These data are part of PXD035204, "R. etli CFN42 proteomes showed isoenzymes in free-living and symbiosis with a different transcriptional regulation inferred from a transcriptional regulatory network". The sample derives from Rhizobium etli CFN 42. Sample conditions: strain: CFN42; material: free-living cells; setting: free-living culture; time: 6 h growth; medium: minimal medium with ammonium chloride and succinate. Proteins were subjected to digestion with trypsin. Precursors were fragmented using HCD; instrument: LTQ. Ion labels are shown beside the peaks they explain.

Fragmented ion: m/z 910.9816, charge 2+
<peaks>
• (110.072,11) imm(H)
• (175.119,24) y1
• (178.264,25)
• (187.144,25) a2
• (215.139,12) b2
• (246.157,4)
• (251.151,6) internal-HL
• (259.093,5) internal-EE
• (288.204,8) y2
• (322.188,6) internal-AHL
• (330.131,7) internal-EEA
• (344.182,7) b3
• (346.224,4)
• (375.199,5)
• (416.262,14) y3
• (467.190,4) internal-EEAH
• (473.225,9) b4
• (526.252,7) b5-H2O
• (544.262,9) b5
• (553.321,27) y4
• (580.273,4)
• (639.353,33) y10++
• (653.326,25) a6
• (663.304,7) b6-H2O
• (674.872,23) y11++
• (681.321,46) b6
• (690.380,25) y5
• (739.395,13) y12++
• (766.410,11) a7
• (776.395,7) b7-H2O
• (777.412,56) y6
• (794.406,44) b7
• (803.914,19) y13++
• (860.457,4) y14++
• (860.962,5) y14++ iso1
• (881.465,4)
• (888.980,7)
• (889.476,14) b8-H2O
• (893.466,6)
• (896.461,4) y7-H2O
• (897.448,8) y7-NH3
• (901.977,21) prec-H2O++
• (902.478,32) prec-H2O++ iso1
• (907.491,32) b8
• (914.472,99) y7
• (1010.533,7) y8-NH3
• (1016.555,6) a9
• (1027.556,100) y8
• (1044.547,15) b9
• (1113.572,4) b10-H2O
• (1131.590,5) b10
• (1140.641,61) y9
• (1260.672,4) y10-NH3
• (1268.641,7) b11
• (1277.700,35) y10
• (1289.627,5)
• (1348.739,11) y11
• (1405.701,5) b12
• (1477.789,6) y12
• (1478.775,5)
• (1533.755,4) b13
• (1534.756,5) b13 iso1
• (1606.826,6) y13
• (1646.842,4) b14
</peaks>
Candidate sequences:
1. TIEEAHLLHSHHQLR: 0.99
Calculated monoisotopic mass: 1819.9442 Da
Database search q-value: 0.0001
Source protein: Acyl-homoserine-lactone synthase (traIa, Q2K2R5)
Protein positions: 11-25